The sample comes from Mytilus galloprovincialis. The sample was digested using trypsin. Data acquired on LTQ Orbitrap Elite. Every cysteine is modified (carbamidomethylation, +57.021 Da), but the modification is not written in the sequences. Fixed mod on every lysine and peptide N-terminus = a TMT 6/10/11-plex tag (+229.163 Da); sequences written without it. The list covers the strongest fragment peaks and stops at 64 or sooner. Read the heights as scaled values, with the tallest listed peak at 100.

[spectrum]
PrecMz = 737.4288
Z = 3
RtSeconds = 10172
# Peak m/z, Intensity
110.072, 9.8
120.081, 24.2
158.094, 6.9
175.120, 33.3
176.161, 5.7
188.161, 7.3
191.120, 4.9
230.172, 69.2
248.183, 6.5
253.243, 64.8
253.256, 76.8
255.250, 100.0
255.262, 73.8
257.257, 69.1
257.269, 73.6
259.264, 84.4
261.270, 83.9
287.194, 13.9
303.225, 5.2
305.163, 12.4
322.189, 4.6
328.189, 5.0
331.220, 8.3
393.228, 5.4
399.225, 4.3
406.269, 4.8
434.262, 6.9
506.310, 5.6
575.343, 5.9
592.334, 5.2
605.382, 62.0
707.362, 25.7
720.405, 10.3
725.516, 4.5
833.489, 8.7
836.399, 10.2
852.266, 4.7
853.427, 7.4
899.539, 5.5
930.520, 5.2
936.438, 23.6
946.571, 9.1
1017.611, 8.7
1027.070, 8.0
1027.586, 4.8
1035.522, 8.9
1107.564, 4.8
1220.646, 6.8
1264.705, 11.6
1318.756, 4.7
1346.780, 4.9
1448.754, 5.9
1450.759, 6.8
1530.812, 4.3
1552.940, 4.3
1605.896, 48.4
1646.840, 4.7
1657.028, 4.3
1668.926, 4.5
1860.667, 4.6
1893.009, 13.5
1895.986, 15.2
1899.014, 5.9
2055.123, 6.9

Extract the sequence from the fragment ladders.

The 3+ precursor ion, m/z 737.4288, has neutral mass 2209.265 Da.

y ladder (C-terminus first), start = water + proton (19.018):
y1 175.120: +156.102 = R
y2 322.189: +147.069 = F
y3 393.228: +71.039 = A
y4 506.310: +113.082 = L/I
y5 605.382: +99.072 = V
y6 720.405: +115.023 = D
y7 833.489: +113.084 = L/I
y8 946.571: +113.082 = L/I
y9 1017.611: +71.040 = A
MH+ exceeds the last y ion by 1192.66, corresponding to an unassigned stretch

b ladder from the N-terminus, baseline proton = 1.007:
b1 287.194: +286.187 = G with the terminal +229.16
b2 434.262: +147.068 = F
b4 592.334: +158.072 = possibly A + S, or G + T
b5 707.362: +115.028 = D
b6 836.399: +129.037 = E
b8 1264.705: +428.306 = possibly A + K(+229.16)
b? 1605.896: +341.191 = an unassigned stretch

Across the two ladders, b 836.399 to the complement of y 1017.611: 357.27 = K(+229.16)

Result: GF[gap 158.072]DEKALLDVLAFR, incomplete where a mass is shown. Each L may be isoleucine.

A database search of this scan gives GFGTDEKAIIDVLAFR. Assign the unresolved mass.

Gap 158.072 -> GT (158.069)
Calculated mass 2209.251 Da; observed 2209.265 Da.

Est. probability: 0.99
What each peak is: Imm-F = 120.081, y(1)-NH3 = 158.094, y(1) = 175.120, whole tag = 230.172, b(1) = 287.194, y(2)-NH3 = 305.163, y(2) = 322.189, internal-IDV = 328.189, y(3) = 393.228, internal-DVLA = 399.225, a(2) = 406.269, b(2) = 434.262, y(4) = 506.310, b(4) = 592.334, y(5) = 605.382, b(5) = 707.362, y(6) = 720.405, y(7) = 833.489, b(6) = 836.399, y(8) = 946.571, y(9) = 1017.611, b(8) = 1264.705, b(11) = 1605.896